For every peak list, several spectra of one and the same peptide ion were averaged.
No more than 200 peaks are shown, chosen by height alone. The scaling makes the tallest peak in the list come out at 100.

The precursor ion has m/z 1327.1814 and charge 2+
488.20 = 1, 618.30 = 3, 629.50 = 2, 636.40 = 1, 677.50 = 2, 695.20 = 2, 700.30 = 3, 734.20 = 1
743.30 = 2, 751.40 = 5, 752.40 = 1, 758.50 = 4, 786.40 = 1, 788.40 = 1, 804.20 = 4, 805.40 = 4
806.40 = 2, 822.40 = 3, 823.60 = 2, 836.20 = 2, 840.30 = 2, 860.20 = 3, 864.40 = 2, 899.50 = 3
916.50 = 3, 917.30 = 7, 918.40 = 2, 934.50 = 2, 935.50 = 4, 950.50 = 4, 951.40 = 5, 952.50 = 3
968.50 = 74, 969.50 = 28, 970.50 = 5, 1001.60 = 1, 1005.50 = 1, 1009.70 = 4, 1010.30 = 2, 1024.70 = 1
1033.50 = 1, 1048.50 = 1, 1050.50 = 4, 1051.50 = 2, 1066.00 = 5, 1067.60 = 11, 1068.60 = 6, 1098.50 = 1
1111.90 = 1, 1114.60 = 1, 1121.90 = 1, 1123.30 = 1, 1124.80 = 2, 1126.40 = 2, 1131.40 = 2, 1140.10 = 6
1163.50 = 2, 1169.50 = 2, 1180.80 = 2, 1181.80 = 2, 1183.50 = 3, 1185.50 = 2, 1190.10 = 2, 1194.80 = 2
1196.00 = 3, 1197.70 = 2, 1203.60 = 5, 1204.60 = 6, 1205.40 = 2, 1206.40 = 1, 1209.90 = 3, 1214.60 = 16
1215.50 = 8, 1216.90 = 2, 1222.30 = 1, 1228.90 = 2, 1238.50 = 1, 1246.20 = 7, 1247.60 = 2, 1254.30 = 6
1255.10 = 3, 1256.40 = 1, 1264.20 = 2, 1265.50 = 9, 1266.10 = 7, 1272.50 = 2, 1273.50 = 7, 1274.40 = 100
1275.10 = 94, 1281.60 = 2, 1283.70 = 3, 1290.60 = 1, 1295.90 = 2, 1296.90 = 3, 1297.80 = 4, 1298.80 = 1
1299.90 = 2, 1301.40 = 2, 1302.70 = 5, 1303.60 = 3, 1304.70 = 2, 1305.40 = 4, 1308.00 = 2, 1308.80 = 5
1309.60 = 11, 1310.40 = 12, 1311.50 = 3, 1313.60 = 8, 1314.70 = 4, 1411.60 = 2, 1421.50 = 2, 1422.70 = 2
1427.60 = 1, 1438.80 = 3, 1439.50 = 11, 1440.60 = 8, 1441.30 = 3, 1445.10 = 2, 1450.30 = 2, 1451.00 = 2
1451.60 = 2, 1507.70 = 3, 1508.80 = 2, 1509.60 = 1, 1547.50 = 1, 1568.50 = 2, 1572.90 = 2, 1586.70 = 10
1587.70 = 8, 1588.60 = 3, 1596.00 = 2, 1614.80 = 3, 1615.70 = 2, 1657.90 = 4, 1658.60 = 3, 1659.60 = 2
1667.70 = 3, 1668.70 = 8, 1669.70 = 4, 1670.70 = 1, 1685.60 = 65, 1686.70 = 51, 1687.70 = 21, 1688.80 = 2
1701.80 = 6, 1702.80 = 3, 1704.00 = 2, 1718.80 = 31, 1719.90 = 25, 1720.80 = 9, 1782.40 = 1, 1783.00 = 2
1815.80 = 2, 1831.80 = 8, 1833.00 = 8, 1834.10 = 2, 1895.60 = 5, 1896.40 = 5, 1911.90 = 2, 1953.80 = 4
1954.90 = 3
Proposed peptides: {"SC[Carbamidomethyl]GAFLGELPNGHVFVPQNLQLGAK": 0.99}
Molecular formula: C119H185N33O34S; Theoretical neutral mass: 2652.3482 Da; Protein match: Complement component receptor 1-like protein (Cr1l, Q63135); Location: 293-317; Protein's organism: Rattus norvegicus
Fragment assignments: 743.30 [y7], 968.50 [y9], 1067.60 [y10], 1214.60 [y11], 1313.60 [y12], 1507.70 [y14], 1718.80 [y16], 1831.80 [y17], 822.40 [b8], 935.50 [b9], 1439.50 [b14], 1586.70 [b15], 1685.60 [b16], 950.50 [y9-H2O], 951.40 [y9-NH3], 1050.50 [y10-NH3], 1701.80 [y16-NH3], 618.30 [b6-H2O], 804.20 [b8-H2O], 917.30 [b9-H2O], 1667.70 [b16-H2O], 1668.70 [b16-NH3], 823.60 [b8+i], 918.40 [b9-H2O+i], 952.50 [y9-NH3+i], 969.50 [y9+i], 1051.50 [y10-NH3+i], 1068.60 [y10+i], 1215.50 [y11+i], 1314.70 [y12+i], 1440.60 [b14+i], 1508.80 [y14+i], 1587.70 [b15+i], 1669.70 [b16-NH3+i], 1686.70 [b16+i], 1702.80 [y16-NH3+i], 1719.90 [y16+i], 1833.00 [y17+i]

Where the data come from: Origin (species): Rattus norvegicus. The method of fragmentation was CID. Expect fragment mass errors of up to 0.5 m/z.